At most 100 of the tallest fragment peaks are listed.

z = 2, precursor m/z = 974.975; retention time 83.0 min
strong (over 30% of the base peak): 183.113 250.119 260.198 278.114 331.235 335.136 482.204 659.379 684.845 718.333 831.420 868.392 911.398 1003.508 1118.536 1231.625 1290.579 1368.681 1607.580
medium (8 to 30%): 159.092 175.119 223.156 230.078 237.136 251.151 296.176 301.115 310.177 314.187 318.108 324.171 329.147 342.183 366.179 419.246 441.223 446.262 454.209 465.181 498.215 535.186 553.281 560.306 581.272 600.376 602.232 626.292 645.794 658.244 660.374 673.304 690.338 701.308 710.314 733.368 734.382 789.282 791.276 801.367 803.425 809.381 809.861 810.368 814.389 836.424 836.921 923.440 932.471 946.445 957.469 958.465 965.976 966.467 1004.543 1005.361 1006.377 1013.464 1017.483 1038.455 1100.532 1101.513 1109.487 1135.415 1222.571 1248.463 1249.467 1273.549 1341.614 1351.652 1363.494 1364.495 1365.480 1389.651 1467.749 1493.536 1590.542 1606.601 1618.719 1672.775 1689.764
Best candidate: NYGFVHLDATGDVNDAIK 99%
Modifications: none; Chemical formula: C86H129N23O29; Calculated monoisotopic mass: 1947.9327 Da; Intensity explained: 66%; Cleavages seen: 14 of 17; Taxon: Bombyx mori; Neutral mass: 1947.935 Da; Order taken from the database: N1-Y2, G11-D12, I17-K18
Ion assignments: 223.16 = internal HL-CO, 230.08 = internal ND, 237.14 = internal VH, 250.12 = a2, 251.15 = internal HL, 260.20 = y2, 278.11 = b2, 301.12 = internal NDA, 318.11 = b3-NH3, 329.15 = internal DVN, 331.24 = y3, 335.14 = b3, 366.18 = internal HLD, 441.22 = internal GFVH, 446.26 = y4, 454.21 = a4, 465.18 = b4-NH3, 482.20 = b4, 553.28 = a5, 560.31 = y5, 581.27 = b5, 645.79 = b12²⁺, 659.38 = y6, 684.85 = y13²⁺, 690.34 = a6, 701.31 = b6-NH3, 718.33 = b6, 734.38 = y14²⁺, 803.43 = a7, 809.86 = b15²⁺, 810.37 = b15²⁺ iso1, 814.39 = b7-NH3, 831.42 = b7, 836.42 = y16²⁺, 836.92 = y16²⁺ iso1, 932.47 = y9, 946.45 = b8, 965.98 = prec-H2O²⁺, 966.47 = prec-NH3²⁺, 1003.51 = y10, 1017.48 = b9, 1101.51 = b10-NH3, 1118.54 = b10, 1231.63 = y12, 1273.55 = b12-NH3, 1290.58 = b12, 1351.65 = y13-NH3, 1368.68 = y13, 1389.65 = b13, 1467.75 = y14, 1618.72 = b15, 1689.76 = b16

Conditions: The sample under study is from Bombyx mori. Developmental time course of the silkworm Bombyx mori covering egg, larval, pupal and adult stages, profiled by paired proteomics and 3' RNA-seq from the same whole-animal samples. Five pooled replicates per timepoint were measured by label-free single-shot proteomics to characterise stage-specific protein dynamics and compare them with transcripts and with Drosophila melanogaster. The protein sample was treated with trypsin for digestion. Acquisition details: instrument Orbitrap Exploris 480, fragmentation HCD.